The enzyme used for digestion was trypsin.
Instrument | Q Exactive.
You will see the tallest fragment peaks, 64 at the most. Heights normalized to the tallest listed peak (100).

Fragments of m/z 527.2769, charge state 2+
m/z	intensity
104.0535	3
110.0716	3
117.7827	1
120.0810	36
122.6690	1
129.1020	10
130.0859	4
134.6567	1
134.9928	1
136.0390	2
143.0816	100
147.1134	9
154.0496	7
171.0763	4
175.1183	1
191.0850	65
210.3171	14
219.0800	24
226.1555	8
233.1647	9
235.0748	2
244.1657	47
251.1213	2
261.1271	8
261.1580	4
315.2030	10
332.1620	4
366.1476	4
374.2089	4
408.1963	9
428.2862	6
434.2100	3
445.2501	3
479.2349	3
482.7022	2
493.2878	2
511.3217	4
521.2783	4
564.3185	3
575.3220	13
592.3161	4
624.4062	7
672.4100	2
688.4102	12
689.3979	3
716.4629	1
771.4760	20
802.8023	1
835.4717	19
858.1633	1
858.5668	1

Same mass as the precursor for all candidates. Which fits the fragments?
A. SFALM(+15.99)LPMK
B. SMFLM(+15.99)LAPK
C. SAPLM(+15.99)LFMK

Result: B, SMFLM(+15.99)LAPK.

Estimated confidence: very strong
Fragment annotation: 191.0850: a2+ | 244.1657: y2+ | 120.0810: imm F | 219.0800: b2+ | 771.4760: y7-CH4SO+ | 835.4717: y7+ | 575.3220: y5+ | 688.4102: y6+ | 315.2030: y3+ | 129.1020: y1-H2O+ | 233.1647: internal FL-CO | 408.1963: internal FLM(+15.99) | 147.1134: y1+ | 226.1555: y2-H2O+ | 261.1271: internal LM(+15.99) | 624.4062: y6-CH4SO+ | 428.2862: y4+ | 261.1580: internal FL | 521.2783: internal FLM(+15.99)L | 366.1476: b3+ | 130.0859: y1-NH3+ | 374.2089: internal LM(+15.99)L | 511.3217: y5-CH4SO+ | 332.1620: internal M(+15.99)LA | 479.2349: b4+ | 104.0535: imm M | 445.2501: internal LM(+15.99)LA